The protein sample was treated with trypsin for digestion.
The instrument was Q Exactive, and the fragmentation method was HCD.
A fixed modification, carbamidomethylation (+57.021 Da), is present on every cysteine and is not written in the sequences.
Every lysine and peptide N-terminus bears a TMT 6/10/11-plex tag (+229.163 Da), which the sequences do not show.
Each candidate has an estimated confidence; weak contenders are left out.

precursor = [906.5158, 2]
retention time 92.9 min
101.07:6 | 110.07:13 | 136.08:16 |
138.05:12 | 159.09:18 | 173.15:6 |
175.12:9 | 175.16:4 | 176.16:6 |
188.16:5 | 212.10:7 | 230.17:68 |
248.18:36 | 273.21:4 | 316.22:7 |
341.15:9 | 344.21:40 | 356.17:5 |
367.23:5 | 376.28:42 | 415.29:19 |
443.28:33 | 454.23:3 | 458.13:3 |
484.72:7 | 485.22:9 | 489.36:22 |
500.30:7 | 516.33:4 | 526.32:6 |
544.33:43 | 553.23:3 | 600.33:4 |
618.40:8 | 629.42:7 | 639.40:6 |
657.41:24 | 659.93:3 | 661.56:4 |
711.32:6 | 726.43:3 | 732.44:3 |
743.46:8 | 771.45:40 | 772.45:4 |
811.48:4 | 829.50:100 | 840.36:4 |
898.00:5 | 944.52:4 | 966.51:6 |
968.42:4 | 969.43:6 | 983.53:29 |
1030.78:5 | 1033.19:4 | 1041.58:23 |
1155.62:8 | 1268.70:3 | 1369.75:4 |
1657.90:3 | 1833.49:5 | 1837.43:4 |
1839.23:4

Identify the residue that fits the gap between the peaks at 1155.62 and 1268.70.
Observed 113.08, residue mass 113.08, matched to leucine or isoleucine (L/I).

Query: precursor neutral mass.
A neutral mass of 1811.017 Da follows from (m/z − 1.00728) × 2.

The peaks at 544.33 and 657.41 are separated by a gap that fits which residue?
That is a gap of 113.08, so it matches leucine or isoleucine (L/I) (residue mass 113.08).

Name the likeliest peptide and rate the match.
  NVTLNPDPNEIK (confidence 0.99)

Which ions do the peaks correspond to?
829.50 is y(5), 230.17 is intact tag, 544.33 is b(3), 376.28 is y(1), 344.21 is b(1), 771.45 is b(5), 443.28 is b(2), 983.53 is b(7), 657.41 is b(4), 1041.58 is y(7), 489.36 is y(2), 415.29 is a(2), 341.15 is internal PNE, 618.40 is y(3), 1155.62 is y(8), 743.46 is a(5), 629.42 is a(4), 316.22 is a(1), 212.10 is internal NP, 639.40 is b(4)-H2O, 526.32 is b(3)-H2O, 966.51 is b(7)-NH3, 898.00 is parent-NH3 2+, 944.52 is y(6), 1369.75 is y(10), 516.33 is a(3), 811.48 is y(5)-H2O, 553.23 is internal PDPNE, 454.23 is internal PNEI, 1268.70 is y(9), 732.44 is y(4)

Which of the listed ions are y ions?
y1, y2, y3, y4, y5, y6, y7, y8, y9 and y10.

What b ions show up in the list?
b1, b2, b3, b4, b5 and b7.

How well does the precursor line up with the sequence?
The deviation from the calculated m/z of 906.5170 is -1.3 ppm.

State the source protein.
Isopentenyl-diphosphate Delta-isomerase 1 (Idi1, P58044), residues 158 to 169.